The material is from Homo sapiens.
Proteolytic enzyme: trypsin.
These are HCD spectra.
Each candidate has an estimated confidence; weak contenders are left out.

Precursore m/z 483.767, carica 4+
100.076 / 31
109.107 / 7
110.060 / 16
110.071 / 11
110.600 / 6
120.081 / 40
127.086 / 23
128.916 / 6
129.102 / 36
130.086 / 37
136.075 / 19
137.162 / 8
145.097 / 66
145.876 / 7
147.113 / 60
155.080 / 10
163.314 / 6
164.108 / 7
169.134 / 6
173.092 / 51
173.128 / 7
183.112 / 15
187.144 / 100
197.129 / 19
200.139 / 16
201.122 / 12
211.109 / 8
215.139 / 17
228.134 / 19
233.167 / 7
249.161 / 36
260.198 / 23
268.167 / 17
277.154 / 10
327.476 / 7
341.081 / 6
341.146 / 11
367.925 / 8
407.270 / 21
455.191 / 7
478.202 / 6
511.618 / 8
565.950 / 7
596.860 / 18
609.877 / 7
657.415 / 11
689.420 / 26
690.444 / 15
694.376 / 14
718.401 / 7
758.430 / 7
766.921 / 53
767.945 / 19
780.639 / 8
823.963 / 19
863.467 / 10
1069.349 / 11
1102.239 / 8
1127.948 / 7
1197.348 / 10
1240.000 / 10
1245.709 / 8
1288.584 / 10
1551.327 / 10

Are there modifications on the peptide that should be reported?
The answer is no.

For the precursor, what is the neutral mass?
It is 1931.039 Da, since (m/z − 1.00728) × 4 gives that value.

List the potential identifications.
ATINPQDHRELHLFLK (confidence 99%)

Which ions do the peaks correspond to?
immonium H 110.071; immonium F 120.081; y1-H2O+ 129.102; y1-NH3+ 130.086; a2+ 145.097; y1+ 147.113; b2-H2O+ 155.080; b2+ 173.092; y2+ 260.198; b3-H2O+ 268.167; int. PQD 341.146; y3+ 407.270; int. NPQD 455.191; y12+++ 511.618; y9++ 596.860; y5+ 657.415; y11++ 718.401; y12++ 766.921

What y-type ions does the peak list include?
y1, y2, y3, y5, y9, y11 and y12.

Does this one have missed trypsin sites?
The chain stayed uncut after R9, which makes 1.

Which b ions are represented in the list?
b2.

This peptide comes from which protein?
AMP deaminase 3 (AMPD3, Q01432), residues 503 to 518.